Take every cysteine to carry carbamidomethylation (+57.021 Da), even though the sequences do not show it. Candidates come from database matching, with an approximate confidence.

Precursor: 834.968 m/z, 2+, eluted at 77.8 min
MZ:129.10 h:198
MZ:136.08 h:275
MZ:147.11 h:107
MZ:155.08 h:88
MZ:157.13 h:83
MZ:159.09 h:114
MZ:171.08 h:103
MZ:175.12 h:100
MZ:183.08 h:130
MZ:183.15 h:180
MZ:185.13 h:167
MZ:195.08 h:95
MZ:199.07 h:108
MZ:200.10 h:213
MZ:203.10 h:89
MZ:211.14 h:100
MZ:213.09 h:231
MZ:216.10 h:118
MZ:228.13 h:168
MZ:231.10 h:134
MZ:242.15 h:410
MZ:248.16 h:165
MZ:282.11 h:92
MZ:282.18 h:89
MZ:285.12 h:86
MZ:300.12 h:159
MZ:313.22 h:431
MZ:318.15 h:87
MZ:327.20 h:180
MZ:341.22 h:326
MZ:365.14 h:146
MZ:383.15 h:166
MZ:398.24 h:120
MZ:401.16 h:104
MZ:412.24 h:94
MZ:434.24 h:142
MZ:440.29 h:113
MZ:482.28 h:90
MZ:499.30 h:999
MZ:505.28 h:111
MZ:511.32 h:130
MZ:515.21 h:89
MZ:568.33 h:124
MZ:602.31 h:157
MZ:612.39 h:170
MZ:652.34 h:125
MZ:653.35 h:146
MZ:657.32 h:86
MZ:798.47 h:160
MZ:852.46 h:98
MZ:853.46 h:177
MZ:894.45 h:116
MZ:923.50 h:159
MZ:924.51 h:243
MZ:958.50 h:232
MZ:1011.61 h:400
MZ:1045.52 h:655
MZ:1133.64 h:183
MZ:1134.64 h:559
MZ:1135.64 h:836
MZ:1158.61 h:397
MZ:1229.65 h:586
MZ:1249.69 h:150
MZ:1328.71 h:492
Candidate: LAGVVALSCWLPLNR
Probability correct: 99%
Other possibilities: -
Explained intensity: 49%
Bond coverage: 11 of 14
Source protein: palmitoyl-protein hydrolase (PSYICH_LOCUS15624, A0A9P0DER5)
Precursor neutral mass: 1667.921 Da
Stretches of unproven order: L1-A2, P12-N14
Peaks accounted for: 157.13 a2 | 159.09 imm. W | 175.12 y1 | 183.15 LP-28 internal | 185.13 b2 | 211.14 LP internal | 228.13 LN internal | 242.15 b3 | 313.22 a4 | 327.20 AGVV internal | 341.22 b4 | 440.29 b5 | 482.28 y4-17 | 499.30 y4 | 511.32 b6 | 612.39 y5 | 798.47 y6 | 853.46 b9-18 | 958.50 y7 | 1045.52 y8 | 1158.61 y9 | 1229.65 y10 | 1249.69 b12-18 | 1328.71 y11

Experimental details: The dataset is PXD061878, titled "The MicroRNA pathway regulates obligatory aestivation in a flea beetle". In terms of species, the sample is from Psylliodes chrysocephalus. The peptides result from digestion with trypsin. Note that the data were acquired on Q Exactive with HCD fragmentation.